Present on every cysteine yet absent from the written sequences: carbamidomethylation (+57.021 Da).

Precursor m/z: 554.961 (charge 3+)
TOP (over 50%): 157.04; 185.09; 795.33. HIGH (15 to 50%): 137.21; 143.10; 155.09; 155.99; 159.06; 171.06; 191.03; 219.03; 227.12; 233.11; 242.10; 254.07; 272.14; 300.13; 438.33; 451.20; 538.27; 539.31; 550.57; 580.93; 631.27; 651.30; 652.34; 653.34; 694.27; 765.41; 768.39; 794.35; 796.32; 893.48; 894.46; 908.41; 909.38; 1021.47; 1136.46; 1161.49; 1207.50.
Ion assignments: {"451.20": "y(3)", "694.27": "y(5)", "795.33": "y(6)", "908.41": "y(7)", "1021.47": "y(8)", "1136.46": "y(9)", "1207.50": "y(10)", "272.14": "b(3)", "254.07": "b(3)-H2O", "438.33": "b(5)-H2O", "157.04": "a(2)", "185.09": "y(1) or b(2)", "909.38": "y(7)+i"}
Peptide call: ALSAIADLLTNEHER[Label:13C(6)15N(4)] (99%)
Modified residues: a heavy SILAC label on R15
Chemical formula: C64[13C]6H117N17[15N]4O25
Calculated mass: 1661.8612 Da
Bond coverage: 8 of 14
Order not fixed by the main ion series: A1-S3, A4-I5, N11-E12, H13-R15

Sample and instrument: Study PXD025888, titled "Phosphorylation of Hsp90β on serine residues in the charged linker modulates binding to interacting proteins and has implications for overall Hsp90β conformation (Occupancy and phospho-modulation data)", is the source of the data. Sample organism: Homo sapiens. The peptides were measured on Orbitrap Fusion. The fragment scans are low resolution (about ±0.5 m/z).